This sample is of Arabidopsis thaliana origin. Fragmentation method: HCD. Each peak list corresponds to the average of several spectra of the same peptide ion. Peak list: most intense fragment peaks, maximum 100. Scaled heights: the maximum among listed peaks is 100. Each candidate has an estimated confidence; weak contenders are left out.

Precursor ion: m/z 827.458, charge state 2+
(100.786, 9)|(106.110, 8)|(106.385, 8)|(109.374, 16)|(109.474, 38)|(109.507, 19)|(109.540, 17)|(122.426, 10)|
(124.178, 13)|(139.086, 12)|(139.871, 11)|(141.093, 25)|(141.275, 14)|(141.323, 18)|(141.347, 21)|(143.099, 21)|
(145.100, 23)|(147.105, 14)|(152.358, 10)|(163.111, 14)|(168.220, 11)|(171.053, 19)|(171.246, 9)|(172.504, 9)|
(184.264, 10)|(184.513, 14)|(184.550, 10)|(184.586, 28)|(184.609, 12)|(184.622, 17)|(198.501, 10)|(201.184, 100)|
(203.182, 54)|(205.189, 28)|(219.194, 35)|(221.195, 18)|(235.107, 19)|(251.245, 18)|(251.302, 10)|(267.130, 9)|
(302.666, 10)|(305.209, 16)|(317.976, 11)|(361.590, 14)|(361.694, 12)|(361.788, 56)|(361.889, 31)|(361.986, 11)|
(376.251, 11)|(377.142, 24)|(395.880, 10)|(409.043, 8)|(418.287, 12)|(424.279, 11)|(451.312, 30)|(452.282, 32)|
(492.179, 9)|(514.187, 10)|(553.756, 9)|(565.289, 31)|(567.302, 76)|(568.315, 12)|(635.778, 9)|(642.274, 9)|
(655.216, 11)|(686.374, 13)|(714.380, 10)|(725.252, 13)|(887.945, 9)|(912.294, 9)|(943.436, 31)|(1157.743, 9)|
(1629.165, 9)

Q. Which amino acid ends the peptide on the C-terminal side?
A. Lysine, symbol K.

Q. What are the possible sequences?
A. (+304.21)-FDFNDFLK(+304.21)
Est. probability: 99%

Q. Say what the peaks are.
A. 305.209 intact tag | 424.279 a1 | 451.312 y1 | 452.282 b1 | 567.302 b2 | 568.315 b2 iso1 | 686.374 a3 | 714.380 b3 | 943.436 b5